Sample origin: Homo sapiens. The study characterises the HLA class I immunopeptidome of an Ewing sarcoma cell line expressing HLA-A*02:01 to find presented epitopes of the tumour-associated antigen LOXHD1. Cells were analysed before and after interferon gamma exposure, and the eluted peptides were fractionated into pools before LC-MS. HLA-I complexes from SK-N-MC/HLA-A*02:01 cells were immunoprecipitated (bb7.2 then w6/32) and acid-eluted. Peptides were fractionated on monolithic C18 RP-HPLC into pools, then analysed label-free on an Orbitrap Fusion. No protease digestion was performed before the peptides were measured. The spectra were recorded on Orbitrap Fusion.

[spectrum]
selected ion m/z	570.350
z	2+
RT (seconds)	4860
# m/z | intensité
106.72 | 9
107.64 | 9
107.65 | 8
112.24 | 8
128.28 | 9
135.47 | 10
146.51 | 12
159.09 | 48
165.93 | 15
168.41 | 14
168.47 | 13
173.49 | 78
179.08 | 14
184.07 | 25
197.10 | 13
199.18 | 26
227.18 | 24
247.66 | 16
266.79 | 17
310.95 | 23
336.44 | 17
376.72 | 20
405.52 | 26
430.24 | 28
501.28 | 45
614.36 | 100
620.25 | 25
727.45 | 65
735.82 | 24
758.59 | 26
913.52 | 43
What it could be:
  LLWLIAPSRA [0.99]
Modified residues: none
Elemental formula: C55H90N14O12
Protein: Metalloproteinase inhibitor 1 (TIMP1, P01033)
Location: 14-23
Species: Homo sapiens
Annotated peaks: 430.24 y4, 501.28 y5, 614.36 y6, 727.45 y7, 913.52 y8, 227.18 b2, 199.18 a2, 159.09 imm W